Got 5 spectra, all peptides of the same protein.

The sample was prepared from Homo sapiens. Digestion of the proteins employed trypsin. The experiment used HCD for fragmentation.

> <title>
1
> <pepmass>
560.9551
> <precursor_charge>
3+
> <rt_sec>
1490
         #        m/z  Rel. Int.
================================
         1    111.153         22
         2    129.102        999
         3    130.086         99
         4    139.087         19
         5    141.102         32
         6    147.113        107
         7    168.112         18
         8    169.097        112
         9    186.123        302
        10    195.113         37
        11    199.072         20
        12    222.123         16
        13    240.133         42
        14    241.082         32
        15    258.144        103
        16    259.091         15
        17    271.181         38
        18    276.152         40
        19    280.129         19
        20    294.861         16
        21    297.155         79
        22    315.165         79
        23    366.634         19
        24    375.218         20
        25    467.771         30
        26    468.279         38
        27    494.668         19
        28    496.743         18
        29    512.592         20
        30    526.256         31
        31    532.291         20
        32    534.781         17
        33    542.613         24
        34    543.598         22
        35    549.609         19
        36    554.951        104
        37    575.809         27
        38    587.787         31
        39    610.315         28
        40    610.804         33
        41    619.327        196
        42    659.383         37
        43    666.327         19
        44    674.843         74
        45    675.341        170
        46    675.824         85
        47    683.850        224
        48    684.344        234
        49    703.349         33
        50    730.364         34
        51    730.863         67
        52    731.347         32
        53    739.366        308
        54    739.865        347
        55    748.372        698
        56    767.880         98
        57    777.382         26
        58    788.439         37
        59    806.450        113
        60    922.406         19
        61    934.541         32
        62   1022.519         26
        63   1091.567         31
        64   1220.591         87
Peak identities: 147.11 -> y1 +K, 276.15 -> y2 +E, 375.22 -> y3 +V, 659.38 -> y5 +RQ, 806.45 -> y6 +F, 934.54 -> y7 +K, 467.77 -> y7^2, 532.29 -> y8^2 +E, 575.81 -> y9^2 +S, 619.33 -> y10^2 +S, 683.85 -> y11^2 +E, 748.37 -> y12^2 +E, 186.12 -> b2 +GK, 315.17 -> b3 +E, 703.35 -> b12^2, 767.88 -> b13^2 +E, 129.10 -> y1-18, 130.09 -> y1-17, 258.14 -> y2-18, 788.44 -> y6-18, 610.32 -> y10-18^2, 610.80 -> y10-17^2, 674.84 -> y11-18^2, 675.34 -> y11-17^2, 739.37 -> y12-18^2, 739.87 -> y12-17^2, 168.11 -> b2-18, 169.10 -> b2-17, 297.16 -> b3-18, 554.95 -> prec-18^3, 241.08 -> internal EE-18, 259.09 -> internal EE
Best candidate: GKEESSEKFRQVEK
Certainty: 99%
Next best: none close

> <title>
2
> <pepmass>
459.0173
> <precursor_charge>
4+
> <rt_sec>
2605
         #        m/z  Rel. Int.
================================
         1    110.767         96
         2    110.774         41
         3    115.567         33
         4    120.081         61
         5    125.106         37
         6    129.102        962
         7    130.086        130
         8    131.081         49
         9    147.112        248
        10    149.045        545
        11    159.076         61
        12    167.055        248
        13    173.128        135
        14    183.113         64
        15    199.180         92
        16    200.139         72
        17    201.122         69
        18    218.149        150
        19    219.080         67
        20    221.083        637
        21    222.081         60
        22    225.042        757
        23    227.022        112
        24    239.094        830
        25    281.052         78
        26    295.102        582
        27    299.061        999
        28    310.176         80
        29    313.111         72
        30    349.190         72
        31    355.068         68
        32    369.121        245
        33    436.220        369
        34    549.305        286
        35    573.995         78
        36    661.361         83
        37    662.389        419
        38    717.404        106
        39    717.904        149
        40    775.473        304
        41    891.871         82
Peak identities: 147.11 -> y1 +K, 218.15 -> y2 +A, 349.19 -> y3 +M, 436.22 -> y4 +S, 549.31 -> y5 +I, 662.39 -> y6 +L, 775.47 -> y7 +I, 717.40 -> y13^2, 574.00 -> y16^3 +SAK, 201.12 -> b2 +LS, 129.10 -> y1-18, 130.09 -> y1-17, 200.14 -> y2-18, 183.11 -> b2-18, 173.13 -> a2, 717.90 -> y13^2+i
Best candidate: LSAKLSENSKILISMAK
Certainty: 99%
Next best: none close

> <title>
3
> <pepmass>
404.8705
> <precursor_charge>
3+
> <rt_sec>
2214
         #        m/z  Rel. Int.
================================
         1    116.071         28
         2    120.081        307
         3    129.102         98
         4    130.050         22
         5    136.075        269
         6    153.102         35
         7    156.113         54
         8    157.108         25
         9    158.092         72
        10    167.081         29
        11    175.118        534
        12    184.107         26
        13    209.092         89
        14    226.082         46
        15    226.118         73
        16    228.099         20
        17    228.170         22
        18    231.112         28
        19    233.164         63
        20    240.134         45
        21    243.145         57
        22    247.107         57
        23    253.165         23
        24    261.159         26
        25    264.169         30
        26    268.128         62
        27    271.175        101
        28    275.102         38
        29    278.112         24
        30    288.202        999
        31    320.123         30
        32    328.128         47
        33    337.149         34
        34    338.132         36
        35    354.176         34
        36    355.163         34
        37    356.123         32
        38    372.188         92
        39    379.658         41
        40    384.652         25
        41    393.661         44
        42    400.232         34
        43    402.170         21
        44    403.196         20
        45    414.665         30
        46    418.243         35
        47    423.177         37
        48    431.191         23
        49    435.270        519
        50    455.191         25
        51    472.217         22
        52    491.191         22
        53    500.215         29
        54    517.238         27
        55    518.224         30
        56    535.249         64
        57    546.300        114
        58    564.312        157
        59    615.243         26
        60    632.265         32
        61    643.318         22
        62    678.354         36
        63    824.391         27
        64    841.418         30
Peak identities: 175.12 -> y1 +R, 288.20 -> y2 +L, 435.27 -> y3 +F, 564.31 -> y4 +Q(+0.98), 678.35 -> y5 +N, 841.42 -> y6 +Y, 243.15 -> b2 +NK, 372.19 -> b3 +E, 535.25 -> b4 +Y, 268.13 -> b4^2, 157.11 -> y1-18, 158.09 -> y1-17, 271.18 -> y2-17, 418.24 -> y3-17, 546.30 -> y4-18, 824.39 -> y6-17, 226.12 -> b2-17, 354.18 -> b3-18, 355.16 -> b3-17, 517.24 -> b4-18, 518.22 -> b4-17, 632.27 -> b5-17, 233.16 -> internal FL-28, 261.16 -> internal FL, 278.11 -> internal YN, 120.08 -> Imm-F, 136.08 -> Imm-Y
Best candidate: NKEYNQ(+0.98)FLR
Certainty: 99%
Next best: none close

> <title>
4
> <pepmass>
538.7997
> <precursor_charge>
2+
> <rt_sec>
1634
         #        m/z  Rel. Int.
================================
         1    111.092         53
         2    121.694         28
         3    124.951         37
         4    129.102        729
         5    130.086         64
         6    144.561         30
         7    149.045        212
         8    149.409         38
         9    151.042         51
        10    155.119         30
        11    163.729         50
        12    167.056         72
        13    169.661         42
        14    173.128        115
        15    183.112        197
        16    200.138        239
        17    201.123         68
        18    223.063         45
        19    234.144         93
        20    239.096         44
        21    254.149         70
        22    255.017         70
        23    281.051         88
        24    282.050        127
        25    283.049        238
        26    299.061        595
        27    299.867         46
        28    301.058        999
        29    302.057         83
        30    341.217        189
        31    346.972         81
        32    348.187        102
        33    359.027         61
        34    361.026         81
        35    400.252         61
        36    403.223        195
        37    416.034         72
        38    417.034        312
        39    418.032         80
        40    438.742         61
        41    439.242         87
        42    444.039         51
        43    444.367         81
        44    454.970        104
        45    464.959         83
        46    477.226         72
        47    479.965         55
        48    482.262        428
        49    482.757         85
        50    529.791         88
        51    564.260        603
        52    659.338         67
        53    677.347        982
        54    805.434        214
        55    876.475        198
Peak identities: 234.14 -> y2 +SK, 348.19 -> y3 +N, 477.23 -> y4 +E, 564.26 -> y5 +S, 677.35 -> y6 +L, 805.43 -> y7 +K, 403.22 -> y7^2, 876.48 -> y8 +A, 438.74 -> y8^2, 482.26 -> y9^2 +S, 201.12 -> b2 +LS, 400.25 -> b4 +AK, 129.10 -> y1-18, 130.09 -> y1-17, 659.34 -> y6-18, 183.11 -> b2-18, 254.15 -> b3-18, 173.13 -> a2, 529.79 -> prec-18^2, 200.14 -> internal AK
Best candidate: LSAKLSENSK
Certainty: 99%
Next best: none close

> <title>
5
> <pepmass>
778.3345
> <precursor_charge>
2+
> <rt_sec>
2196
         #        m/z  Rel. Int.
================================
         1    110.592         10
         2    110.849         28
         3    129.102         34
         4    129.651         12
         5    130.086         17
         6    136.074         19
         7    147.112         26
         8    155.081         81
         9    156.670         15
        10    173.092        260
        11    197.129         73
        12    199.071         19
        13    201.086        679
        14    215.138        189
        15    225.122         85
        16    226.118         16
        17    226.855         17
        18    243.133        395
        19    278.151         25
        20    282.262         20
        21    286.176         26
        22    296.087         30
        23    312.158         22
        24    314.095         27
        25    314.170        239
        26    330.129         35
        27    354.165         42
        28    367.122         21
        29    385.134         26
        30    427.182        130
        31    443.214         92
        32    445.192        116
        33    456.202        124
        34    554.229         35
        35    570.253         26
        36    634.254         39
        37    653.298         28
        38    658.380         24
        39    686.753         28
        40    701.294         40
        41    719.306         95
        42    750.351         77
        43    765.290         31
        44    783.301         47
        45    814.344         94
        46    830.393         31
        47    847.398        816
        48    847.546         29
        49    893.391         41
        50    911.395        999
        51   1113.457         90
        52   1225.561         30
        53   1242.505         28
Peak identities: 147.11 -> y1 +K, 278.15 -> y2 +M, 554.23 -> y4 +M(+15.99)E, 814.34 -> y6 +PY, 911.40 -> y7 +P, 456.20 -> y7^2, 1113.46 -> y9 +SD, 1242.51 -> y10 +E, 201.09 -> b2 +AE, 314.17 -> b3 +L, 443.21 -> b4 +E, 129.10 -> y1-18, 130.09 -> y1-17, 653.30 -> y5-64, 750.35 -> y6-64, 847.40 -> y7-64, 893.39 -> y7-18, 173.09 -> a2, 286.18 -> a3, 215.14 -> internal EL-28, 225.12 -> internal EL-18, 243.13 -> internal EL, 445.19 -> internal LESD, 634.25 -> internal PPYM(+15.99)E, 765.29 -> internal PPYM(+15.99)EM, 136.07 -> Imm-Y
Best candidate: AELESDPPYM(+15.99)EMK
Certainty: 95%
Next best: none close

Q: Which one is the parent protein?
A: Centrosome and spindle pole-associated protein 1 (CSPP1, Q1MSJ5).

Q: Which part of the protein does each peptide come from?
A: AELESDPPYMEMK (57-69), LSAKLSENSK (72-81), LSAKLSENSKILISMAK (72-88), NKEYNQFLR (180-188), GKEESSEKFRQVEK (189-202).

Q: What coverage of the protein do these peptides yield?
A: Covered residues: 53/1256 (4%).